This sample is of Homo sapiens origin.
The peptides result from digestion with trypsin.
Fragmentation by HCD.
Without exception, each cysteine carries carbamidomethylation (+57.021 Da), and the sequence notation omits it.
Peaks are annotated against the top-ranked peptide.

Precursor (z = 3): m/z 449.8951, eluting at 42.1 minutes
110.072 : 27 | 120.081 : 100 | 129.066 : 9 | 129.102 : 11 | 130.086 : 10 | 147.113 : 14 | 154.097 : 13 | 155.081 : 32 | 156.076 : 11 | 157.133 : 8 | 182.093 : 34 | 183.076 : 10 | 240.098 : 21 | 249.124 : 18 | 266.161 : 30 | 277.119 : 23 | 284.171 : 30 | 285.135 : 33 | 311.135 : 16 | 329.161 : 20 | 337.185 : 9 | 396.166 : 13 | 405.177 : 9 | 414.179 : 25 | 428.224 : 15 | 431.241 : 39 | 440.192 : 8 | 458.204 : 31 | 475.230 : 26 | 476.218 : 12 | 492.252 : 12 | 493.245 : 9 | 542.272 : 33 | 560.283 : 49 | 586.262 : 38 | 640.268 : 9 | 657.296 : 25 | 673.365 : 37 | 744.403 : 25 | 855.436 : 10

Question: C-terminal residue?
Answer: Lysine, symbol K.

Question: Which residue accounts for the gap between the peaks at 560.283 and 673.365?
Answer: Subtraction gives 113.082, which matches the residue mass of leucine or isoleucine (L/I) (113.084).

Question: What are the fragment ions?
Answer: 147.113 -> y1 +K | 284.171 -> y2 +H | 431.241 -> y3 +F | 560.283 -> y4 +E | 673.365 -> y5 +L | 337.185 -> y5++ | 744.403 -> y6 +A | 476.218 -> b4 | 129.102 -> y1-H2O | 130.086 -> y1-NH3 | 266.161 -> y2-H2O | 542.272 -> y4-H2O | 855.436 -> y7-NH3 | 428.224 -> y7-NH3++ | 492.252 -> y8-H2O++ | 182.093 -> b2-H2O | 183.076 -> b2-NH3 | 329.161 -> b3-H2O | 458.204 -> b4-H2O | 586.262 -> b5-H2O | 657.296 -> b6-H2O | 249.124 -> FE-CO internal | 277.119 -> FE internal | 285.135 -> FH internal | 396.166 -> EFH-H2O internal | 405.177 -> FEQ internal | 414.179 -> EFH internal | 110.072 -> imm H | 120.081 -> imm F

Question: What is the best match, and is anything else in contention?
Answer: QAFEQALEFHK 99%

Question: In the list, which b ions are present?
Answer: b4.